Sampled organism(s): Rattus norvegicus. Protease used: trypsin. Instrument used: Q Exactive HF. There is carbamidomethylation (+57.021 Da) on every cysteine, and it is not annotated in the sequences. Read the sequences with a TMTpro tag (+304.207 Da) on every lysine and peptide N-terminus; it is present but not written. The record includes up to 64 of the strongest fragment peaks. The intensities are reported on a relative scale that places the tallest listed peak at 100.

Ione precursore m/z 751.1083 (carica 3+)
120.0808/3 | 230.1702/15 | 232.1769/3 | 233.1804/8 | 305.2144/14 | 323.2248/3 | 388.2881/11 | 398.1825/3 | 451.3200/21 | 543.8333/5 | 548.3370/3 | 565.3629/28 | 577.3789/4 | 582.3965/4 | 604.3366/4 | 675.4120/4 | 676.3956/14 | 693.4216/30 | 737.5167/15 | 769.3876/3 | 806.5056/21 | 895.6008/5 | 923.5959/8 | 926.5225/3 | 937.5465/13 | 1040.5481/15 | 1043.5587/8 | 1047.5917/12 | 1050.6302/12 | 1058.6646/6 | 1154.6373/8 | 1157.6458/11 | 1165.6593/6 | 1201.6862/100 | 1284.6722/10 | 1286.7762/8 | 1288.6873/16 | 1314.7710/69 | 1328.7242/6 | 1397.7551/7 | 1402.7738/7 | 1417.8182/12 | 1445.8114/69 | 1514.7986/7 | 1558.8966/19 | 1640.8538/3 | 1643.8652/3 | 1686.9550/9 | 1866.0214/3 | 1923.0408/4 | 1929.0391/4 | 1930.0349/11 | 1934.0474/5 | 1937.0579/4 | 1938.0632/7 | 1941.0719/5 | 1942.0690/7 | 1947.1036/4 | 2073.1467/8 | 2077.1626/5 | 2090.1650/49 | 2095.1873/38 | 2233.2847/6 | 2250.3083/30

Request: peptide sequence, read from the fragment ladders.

Since the precursor at m/z 751.1083 has charge 3+, its neutral mass is 2250.303 Da.

y fragments, read from the C-terminus, starting with one water and one proton (19.018):
y1 451.3200: +432.3022 = K(+304.21)
y2 565.3629: +114.0429 = N
y3 693.4216: +128.0587 = Q
y4 806.5056: +113.0840 = L/I
y5 937.5465: +131.0409 = M
y6 1050.6302: +113.0837 = L/I
y7 1165.6593: +115.0291 = D
y8 1328.7242: +163.0649 = Y
y9 1514.7986: +186.0744 = W
MH+ - last y ion: 736.51 = K(+304.21) with the terminal +304.21

b ladder as read from the N-terminus, with a proton (1.007) as the base:
b1 737.5167: +736.5094 = K(+304.21) with the terminal +304.21
b2 923.5959: +186.0792 = W
b4 1201.6862: +278.0903 = a gap, perhaps D + Y, or F + M, or M + M(+15.99)
b5 1314.7710: +113.0848 = L/I
b6 1445.8114: +131.0404 = M
b7 1558.8966: +113.0852 = L/I
b8 1686.9550: +128.0584 = Q
Last b -> MH+ - H2O (whole peptide): 546.34 = a gap, perhaps K(+304.21) + N

The matched sequence, KWYDLMIQNK, has a theoretical mass of 2250.302 Da. Telling L from I takes more than these masses.

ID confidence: 0.99
Annotation: 451.3200 -> y1; 565.3629 -> y2; 693.4216 -> y3; 806.5056 -> y4; 937.5465 -> y5; 1050.6302 -> y6; 1165.6593 -> y7; 1328.7242 -> y8; 1514.7986 -> y9; 737.5167 -> b1; 923.5959 -> b2; 543.8333 -> b3^2; 1201.6862 -> b4; 1314.7710 -> b5; 1445.8114 -> b6; 1558.8966 -> b7; 1686.9550 -> b8; 548.3370 -> y2-NH3; 675.4120 -> y3-H2O; 676.3956 -> y3-NH3; 895.6008 -> a2; 1058.6646 -> a3; 1286.7762 -> a5; 1417.8182 -> a6; 305.2144 -> whole tag